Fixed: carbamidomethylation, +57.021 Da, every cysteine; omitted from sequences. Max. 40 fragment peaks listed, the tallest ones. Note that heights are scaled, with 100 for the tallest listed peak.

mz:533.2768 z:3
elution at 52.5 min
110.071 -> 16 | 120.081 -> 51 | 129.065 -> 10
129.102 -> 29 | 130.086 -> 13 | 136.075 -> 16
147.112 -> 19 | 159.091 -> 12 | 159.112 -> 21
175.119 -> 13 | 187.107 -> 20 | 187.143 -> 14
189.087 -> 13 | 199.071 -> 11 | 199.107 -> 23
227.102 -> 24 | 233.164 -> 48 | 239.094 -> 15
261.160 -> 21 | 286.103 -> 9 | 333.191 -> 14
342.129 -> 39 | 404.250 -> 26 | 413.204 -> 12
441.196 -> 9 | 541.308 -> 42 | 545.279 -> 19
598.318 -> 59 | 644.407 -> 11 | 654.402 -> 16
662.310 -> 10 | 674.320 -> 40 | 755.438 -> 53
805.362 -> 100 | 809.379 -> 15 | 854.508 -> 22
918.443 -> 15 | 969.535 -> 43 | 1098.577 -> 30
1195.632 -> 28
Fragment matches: imm H 110.07, y1-H2O 129.10, y1-NH3 130.09, y1 147.11, y3++ 159.11, b2 187.11, EP-CO internal 199.11, EP internal 227.10, PED internal 342.13, y4 404.25, PEDV internal 441.20, y5 541.31, y11++ 598.32, y7 755.44, y8 854.51, y9 969.54, y10 1098.58, y11 1195.63
Putative IDs:
1. VSSEPEDVTIHSGLK	fairly high
Theoretical neutral mass: 1596.7995 Da | Explained intensity: 52% | Bond coverage: 10 of 14 | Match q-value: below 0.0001 | Source protein: oxoglutarate dehydrogenase (succinyl-transferring) (MEDL_47223, A0A8S3TLU8) | Taxon: Mytilus edulis | Neutral mass: 1596.809 Da | Order taken from the database: V1-S2, S3-E4, T9-I10, G13-L14

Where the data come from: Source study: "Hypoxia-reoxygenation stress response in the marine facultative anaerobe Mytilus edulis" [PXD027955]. The sample was sourced from Mytilus edulis. The sample: material: digestive gland mitochondria; extract: phosphoprotein enrichment; treatment: hypoxia-reoxygenation (10 min anoxia, 15 min reoxygenation). The protein sample was treated with trypsin for digestion. What were the spectra measured on? Q Exactive.